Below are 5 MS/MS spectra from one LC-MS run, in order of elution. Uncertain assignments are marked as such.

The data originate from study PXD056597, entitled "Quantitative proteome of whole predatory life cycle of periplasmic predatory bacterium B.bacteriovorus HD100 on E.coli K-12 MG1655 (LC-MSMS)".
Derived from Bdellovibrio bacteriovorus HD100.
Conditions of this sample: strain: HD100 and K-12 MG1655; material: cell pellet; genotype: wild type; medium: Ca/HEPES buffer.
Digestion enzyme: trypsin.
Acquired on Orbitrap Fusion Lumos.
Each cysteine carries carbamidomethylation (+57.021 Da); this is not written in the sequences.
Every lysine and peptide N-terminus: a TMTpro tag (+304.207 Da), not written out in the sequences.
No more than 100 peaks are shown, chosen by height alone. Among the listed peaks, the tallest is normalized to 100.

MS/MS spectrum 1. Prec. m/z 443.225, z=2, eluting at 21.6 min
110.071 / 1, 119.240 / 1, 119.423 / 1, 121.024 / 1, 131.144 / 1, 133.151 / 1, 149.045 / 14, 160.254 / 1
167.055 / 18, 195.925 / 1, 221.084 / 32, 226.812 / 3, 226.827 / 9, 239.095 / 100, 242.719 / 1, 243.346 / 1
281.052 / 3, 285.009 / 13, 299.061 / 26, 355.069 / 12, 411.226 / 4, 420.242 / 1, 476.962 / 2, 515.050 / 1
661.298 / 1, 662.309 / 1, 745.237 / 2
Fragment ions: no assignments
Top hit: unassigned

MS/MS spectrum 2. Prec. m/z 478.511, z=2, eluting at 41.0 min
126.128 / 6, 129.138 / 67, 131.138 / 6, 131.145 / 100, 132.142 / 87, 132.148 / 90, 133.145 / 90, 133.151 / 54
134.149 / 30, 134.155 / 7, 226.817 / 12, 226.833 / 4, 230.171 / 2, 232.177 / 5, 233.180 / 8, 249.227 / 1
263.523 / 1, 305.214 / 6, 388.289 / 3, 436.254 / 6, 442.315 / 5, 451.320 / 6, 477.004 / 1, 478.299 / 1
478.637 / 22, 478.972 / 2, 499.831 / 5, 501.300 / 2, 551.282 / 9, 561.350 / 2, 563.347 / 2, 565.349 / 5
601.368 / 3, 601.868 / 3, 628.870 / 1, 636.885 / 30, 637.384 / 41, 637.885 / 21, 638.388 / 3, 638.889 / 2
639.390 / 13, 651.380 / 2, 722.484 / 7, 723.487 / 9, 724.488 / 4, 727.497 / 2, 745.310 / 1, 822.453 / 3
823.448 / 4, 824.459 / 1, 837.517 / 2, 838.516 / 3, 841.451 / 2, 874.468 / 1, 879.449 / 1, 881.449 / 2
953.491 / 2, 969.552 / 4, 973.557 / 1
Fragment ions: no assignments
Top hit: none found

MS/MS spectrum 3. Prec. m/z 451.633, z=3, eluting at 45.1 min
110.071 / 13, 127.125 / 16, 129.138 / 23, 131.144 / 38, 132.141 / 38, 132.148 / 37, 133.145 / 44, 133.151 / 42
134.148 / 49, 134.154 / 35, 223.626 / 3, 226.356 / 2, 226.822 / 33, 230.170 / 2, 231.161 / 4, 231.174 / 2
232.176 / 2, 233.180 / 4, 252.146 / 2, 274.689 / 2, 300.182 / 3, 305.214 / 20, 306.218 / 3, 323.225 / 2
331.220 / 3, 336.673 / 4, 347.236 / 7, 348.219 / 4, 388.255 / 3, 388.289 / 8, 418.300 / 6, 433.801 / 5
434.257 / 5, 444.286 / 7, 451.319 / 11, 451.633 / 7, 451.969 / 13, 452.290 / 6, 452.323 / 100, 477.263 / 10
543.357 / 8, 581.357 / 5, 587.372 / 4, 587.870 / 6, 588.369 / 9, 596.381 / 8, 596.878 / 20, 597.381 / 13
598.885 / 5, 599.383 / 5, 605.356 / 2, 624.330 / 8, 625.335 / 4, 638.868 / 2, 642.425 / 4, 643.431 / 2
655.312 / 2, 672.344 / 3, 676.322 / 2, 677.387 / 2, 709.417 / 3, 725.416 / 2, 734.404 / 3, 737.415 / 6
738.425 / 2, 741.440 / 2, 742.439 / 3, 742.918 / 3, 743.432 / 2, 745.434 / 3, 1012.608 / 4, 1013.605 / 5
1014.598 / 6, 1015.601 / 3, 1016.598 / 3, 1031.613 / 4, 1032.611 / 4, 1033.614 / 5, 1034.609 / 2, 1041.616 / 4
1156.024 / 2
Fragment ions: no assignments
Top hit: unidentified

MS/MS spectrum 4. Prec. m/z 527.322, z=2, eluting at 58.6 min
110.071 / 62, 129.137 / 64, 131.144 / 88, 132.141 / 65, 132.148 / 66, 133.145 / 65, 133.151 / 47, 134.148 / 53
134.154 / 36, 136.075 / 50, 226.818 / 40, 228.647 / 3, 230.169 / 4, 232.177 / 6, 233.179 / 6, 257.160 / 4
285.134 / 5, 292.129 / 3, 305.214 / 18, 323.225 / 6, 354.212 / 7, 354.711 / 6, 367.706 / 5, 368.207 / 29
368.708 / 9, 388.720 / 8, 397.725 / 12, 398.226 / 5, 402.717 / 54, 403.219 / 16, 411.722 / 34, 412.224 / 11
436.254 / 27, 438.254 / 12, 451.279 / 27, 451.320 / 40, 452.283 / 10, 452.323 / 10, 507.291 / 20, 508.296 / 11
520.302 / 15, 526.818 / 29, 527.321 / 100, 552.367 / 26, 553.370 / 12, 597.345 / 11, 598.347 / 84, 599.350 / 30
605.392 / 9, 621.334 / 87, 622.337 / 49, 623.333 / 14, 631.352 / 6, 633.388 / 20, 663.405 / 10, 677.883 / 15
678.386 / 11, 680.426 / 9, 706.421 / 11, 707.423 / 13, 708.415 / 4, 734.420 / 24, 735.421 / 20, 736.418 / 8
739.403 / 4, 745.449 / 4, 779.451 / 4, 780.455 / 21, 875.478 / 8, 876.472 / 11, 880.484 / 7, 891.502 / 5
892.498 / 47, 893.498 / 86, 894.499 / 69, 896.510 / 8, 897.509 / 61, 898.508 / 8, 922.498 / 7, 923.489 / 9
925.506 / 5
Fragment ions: no assignments
Top hit: unknown

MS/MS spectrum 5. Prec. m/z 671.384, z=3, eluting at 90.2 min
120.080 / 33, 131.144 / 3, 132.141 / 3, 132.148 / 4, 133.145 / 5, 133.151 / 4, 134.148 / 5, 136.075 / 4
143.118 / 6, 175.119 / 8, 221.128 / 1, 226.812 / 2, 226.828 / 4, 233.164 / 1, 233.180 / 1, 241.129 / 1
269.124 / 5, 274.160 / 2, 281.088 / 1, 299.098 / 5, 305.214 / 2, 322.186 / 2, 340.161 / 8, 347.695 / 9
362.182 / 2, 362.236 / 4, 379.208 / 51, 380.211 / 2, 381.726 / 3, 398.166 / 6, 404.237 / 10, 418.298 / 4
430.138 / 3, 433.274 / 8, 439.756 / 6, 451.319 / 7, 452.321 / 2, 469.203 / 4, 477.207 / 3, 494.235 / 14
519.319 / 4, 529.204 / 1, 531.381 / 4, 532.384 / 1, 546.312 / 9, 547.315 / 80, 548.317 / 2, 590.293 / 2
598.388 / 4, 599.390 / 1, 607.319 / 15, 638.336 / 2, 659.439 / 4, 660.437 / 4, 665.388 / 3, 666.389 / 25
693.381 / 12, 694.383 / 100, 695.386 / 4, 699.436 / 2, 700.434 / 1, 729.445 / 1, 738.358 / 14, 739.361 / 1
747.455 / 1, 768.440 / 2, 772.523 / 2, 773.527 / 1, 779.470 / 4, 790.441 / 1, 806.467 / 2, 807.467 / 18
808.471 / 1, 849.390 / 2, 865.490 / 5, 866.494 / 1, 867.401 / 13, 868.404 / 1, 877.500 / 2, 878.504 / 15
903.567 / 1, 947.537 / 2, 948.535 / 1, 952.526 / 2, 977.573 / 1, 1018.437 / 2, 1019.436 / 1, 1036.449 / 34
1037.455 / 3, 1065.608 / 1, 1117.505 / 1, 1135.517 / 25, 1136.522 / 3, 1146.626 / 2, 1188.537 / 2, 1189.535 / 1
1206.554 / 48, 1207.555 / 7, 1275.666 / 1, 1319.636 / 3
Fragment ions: no assignments
Top hit: no confident match